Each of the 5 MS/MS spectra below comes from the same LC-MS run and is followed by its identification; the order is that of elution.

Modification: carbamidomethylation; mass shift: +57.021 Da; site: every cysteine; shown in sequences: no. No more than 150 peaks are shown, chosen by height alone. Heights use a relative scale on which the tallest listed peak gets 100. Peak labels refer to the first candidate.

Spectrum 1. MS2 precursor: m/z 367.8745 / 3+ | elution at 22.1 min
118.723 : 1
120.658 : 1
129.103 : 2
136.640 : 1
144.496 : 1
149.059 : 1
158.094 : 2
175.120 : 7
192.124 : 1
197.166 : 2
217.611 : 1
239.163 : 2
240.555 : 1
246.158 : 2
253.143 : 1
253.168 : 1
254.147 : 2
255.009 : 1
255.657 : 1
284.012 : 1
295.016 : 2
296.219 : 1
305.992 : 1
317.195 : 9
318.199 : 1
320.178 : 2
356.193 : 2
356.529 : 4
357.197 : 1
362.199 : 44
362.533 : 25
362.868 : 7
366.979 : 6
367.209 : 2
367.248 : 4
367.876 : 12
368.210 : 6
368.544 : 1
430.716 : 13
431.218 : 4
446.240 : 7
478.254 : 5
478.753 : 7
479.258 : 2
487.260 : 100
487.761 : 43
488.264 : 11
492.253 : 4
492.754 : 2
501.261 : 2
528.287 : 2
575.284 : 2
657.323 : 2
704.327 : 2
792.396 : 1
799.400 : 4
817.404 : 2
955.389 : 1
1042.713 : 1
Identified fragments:
ion	m/z
y1	175.12
y2	246.16
y3	317.20
y4	446.24
y5	575.28
y6	704.33
y7(2+)	430.72
y8(2+)	487.26
y1-17	158.09
y8-18(2+)	478.25
b4-17(2+)	255.66
b5-17(2+)	320.18
parent-17(3+)	362.20
parent(3+)	367.88
y3 isotope	318.20
parent-17(3+) isotope	362.53
parent-17(3+) 2nd isotope	362.87
parent(3+) isotope	368.21
parent(3+) 2nd isotope	368.54
y7(2+) isotope	431.22
y8(2+) isotope	487.76
y8(2+) 2nd isotope	488.26
First choice: KLREEEAAR, 0.99
Calculated mass: 1100.5938 Da | Observed mass: 1100.602 Da | Order taken from the database: none

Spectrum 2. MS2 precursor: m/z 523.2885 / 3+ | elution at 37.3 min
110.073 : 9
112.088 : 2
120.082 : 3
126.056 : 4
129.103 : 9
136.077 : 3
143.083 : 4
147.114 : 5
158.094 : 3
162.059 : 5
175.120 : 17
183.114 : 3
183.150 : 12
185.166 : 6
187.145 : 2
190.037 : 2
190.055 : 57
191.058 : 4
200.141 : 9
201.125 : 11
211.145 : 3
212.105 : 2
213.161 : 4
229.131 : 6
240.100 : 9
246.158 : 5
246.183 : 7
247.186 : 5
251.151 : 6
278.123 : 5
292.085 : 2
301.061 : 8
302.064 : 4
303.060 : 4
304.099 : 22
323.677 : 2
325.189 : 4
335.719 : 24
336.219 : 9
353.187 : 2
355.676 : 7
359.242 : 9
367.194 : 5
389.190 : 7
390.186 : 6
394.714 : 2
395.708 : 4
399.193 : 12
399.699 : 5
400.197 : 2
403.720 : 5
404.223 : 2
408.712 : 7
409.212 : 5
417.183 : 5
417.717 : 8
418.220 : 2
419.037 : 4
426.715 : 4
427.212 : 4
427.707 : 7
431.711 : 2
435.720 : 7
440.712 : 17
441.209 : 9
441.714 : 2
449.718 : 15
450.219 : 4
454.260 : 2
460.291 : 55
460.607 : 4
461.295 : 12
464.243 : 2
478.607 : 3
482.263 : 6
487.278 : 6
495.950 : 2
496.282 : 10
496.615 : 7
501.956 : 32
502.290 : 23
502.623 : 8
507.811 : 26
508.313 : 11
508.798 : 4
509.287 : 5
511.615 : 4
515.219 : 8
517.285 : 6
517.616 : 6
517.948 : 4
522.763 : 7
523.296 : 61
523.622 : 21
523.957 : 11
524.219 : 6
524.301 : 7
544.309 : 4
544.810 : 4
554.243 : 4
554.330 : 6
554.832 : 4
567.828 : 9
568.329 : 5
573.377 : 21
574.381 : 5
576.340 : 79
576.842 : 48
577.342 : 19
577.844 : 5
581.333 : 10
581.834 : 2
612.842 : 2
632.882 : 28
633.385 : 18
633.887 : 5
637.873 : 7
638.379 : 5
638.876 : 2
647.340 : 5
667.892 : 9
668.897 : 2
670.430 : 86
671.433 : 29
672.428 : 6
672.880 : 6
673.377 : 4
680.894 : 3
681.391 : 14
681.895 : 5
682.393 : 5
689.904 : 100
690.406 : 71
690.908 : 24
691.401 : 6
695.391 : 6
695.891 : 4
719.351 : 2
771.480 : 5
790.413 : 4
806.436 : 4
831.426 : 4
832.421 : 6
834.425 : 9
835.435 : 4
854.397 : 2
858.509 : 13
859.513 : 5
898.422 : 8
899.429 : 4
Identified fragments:
ion	m/z
y1	175.12
y2	246.16
y3	359.24
y4	460.29
y5	573.38
y6	670.43
y6(2+)	335.72
y7	771.48
y8	858.51
y9(2+)	507.81
y10(2+)	576.34
y11(2+)	632.88
y12(2+)	689.90
b1	190.06
b2	304.10
b3	417.18
b4	554.24
b5(2+)	355.68
b6(2+)	399.19
b7	898.42
b7(2+)	449.72
y1-17	158.09
y2-17	229.13
y10-17(2+)	567.83
y12-18(2+)	680.89
y12-17(2+)	681.39
b2-64	240.10
b3-64	353.19
b6-18(2+)	390.19
b7-64	834.43
b7-18(2+)	440.71
a1	162.06
a3	389.19
parent-64(3+)	501.96
parent-18(3+)	517.29
internal PI-28	183.15
internal PI	211.15
internal IH	251.15
Imm-H	110.07
Imm-R-17	112.09
b1 isotope	191.06
y6(2+) isotope	336.22
b6(2+) isotope	399.70
b6(2+) 2nd isotope	400.20
b7(2+) isotope	450.22
y4 isotope	461.30
parent-64(3+) isotope	502.29
parent-64(3+) 2nd isotope	502.62
y9(2+) isotope	508.31
parent-18(3+) isotope	517.62
parent-18(3+) 2nd isotope	517.95
y10-17(2+) isotope	568.33
y5 isotope	574.38
y10(2+) isotope	576.84
y10(2+) 2nd isotope	577.34
y10(2+) 3rd isotope	577.84
y11(2+) isotope	633.39
y11(2+) 2nd isotope	633.89
y6 isotope	671.43
y12-17(2+) isotope	681.90
y12-17(2+) 2nd isotope	682.39
y12(2+) isotope	690.41
y12(2+) 2nd isotope	690.91
b7-64 isotope	835.44
y8 isotope	859.51
b7 isotope	899.43
First choice: (+42.01)-M(+15.99)NIHRSTPITIAR, 0.99
Calculated mass: 1566.8300 Da | Observed mass: 1566.844 Da | Order taken from the database: none

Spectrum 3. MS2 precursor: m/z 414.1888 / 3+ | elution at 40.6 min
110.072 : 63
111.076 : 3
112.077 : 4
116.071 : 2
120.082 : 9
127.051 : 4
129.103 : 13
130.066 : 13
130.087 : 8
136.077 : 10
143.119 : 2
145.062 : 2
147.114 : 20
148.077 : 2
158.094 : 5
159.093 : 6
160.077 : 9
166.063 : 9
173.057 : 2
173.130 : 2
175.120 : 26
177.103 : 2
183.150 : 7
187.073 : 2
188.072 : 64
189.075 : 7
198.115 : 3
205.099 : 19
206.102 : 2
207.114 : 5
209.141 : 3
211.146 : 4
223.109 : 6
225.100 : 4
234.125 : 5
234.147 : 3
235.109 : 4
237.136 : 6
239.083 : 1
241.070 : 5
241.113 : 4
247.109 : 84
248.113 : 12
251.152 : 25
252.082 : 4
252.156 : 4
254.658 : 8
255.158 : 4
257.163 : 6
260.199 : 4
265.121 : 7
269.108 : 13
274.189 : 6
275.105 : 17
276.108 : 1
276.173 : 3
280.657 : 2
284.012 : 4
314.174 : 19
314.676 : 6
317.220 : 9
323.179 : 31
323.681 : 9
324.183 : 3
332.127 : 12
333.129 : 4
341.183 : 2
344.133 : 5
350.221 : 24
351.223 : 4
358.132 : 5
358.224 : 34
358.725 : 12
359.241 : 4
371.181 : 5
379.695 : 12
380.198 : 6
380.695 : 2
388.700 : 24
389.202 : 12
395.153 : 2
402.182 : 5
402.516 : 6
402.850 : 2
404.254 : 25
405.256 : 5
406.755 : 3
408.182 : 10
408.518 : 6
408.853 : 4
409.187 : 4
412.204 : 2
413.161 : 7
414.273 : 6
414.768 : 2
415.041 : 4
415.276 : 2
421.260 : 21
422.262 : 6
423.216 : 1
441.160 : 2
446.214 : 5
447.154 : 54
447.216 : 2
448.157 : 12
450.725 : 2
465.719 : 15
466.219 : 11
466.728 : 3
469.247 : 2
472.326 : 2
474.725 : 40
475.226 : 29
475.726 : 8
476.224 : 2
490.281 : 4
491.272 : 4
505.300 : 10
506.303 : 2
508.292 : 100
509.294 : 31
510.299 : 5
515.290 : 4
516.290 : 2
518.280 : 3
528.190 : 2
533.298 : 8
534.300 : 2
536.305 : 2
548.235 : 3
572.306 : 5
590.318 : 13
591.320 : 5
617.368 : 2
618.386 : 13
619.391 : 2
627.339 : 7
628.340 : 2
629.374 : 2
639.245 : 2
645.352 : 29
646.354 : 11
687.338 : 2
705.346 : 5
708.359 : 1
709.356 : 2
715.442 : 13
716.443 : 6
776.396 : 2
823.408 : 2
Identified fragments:
ion	m/z
y1	175.12
y2	274.19
y3	421.26
y4	508.29
y5	645.35
y5(2+)	323.18
y6	776.40
y6(2+)	388.70
y7(2+)	446.21
y8(2+)	474.73
y1-17	158.09
y2-17	257.16
y4-18	490.28
y5-18	627.34
y5-18(2+)	314.17
y6-18(2+)	379.70
y8-18(2+)	465.72
b2-18	275.11
b3-18	332.13
b4-18	447.15
b6-18(2+)	358.13
a2	265.12
parent-18(3+)	408.18
internal GD-28	145.06
internal GD	173.06
internal SF-28	207.11
internal HS	225.10
internal SF	235.11
internal MH-28	241.11
internal MH	269.11
internal GDMH	441.16
Imm-H	110.07
Imm-F	120.08
Imm-Y	136.08
Imm-H isotope	111.08
b2-18 isotope	276.11
y5-18(2+) isotope	314.68
y5(2+) isotope	323.68
y5(2+) 2nd isotope	324.18
b3-18 isotope	333.13
y6-18(2+) isotope	380.20
y6(2+) isotope	389.20
parent-18(3+) isotope	408.52
parent-18(3+) 2nd isotope	408.85
parent-18(3+) 3rd isotope	409.19
y3 isotope	422.26
b4-18 isotope	448.16
y8-18(2+) isotope	466.22
y8(2+) isotope	475.23
y8(2+) 2nd isotope	475.73
y8(2+) 3rd isotope	476.22
y4 isotope	509.29
y4 2nd isotope	510.30
y5-18 isotope	628.34
y5 isotope	646.35
First choice: (+42.01)-SYGDMHSFVR, 0.99
Calculated mass: 1239.5343 Da | Observed mass: 1239.545 Da | Order taken from the database: S1-Y2

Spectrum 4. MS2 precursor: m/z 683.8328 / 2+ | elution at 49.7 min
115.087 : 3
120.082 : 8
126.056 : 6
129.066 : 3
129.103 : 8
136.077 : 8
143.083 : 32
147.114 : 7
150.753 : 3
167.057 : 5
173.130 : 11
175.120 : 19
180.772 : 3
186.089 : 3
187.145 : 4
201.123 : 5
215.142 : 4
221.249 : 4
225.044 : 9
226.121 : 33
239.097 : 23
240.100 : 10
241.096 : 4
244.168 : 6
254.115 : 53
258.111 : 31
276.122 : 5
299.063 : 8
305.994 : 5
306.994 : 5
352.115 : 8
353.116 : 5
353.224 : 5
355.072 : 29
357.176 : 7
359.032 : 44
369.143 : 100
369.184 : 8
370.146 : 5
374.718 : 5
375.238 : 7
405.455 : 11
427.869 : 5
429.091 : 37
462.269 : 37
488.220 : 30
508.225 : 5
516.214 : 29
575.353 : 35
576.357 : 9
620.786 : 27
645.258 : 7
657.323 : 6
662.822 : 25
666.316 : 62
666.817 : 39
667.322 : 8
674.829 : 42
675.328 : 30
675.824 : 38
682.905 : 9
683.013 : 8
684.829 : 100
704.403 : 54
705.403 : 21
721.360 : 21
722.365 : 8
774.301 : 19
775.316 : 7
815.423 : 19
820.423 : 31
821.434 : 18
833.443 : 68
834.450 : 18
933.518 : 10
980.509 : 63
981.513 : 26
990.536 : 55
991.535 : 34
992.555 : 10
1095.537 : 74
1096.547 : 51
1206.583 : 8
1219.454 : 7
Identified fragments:
ion	m/z
y1	175.12
y3	375.24
y4	462.27
y5	575.35
y6	704.40
y7	833.44
y8	980.51
y9	1095.54
y7-18	815.42
y10-17	1206.58
b2-18	254.12
b3-18	369.14
b4-18	516.21
b5-18	645.26
b6-18	774.30
parent-18(2+)	674.83
internal LS-28	173.13
internal LS	201.12
Imm-F	120.08
b3-18 isotope	370.15
y5 isotope	576.36
parent-18(2+) isotope	675.33
parent-18(2+) 2nd isotope	675.82
y6 isotope	705.40
y7 isotope	834.45
y8 isotope	981.51
y9 isotope	1096.55
First choice: (+42.01)-TQDFEELSSIR, 0.99
Calculated mass: 1365.6412 Da | Observed mass: 1365.651 Da | Order taken from the database: T1-Q2, S9-I10

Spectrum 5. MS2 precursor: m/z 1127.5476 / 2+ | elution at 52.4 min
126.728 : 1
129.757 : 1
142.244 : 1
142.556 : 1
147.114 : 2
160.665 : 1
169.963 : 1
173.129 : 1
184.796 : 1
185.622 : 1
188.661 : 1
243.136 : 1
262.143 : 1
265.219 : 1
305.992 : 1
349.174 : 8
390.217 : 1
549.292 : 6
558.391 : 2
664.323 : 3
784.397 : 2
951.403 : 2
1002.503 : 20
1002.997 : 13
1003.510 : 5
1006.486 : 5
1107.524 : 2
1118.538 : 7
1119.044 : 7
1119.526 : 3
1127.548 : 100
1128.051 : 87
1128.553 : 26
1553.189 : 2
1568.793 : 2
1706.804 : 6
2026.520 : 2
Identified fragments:
ion	m/z
y1	147.11
y2	262.14
y3	349.17
y5	549.29
y6	664.32
y9	951.40
y14(2+)	784.40
y18(2+)	1006.49
b2	243.14
parent-18(2+)	1118.54
parent(2+)	1127.55
parent-18(2+) isotope	1119.04
parent(2+) isotope	1128.05
parent(2+) 2nd isotope	1128.55
First choice: LESLEDAYILRGDDDSLSDK, 0.90
Calculated mass: 2253.0649 Da | Observed mass: 2253.081 Da | Order taken from the database: L1-E2, S3-D6, A7-R11, G12-D14, S16-L17

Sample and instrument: Organism(s): Homo sapiens. The peptides result from digestion with trypsin. Fragmentation technique: HCD.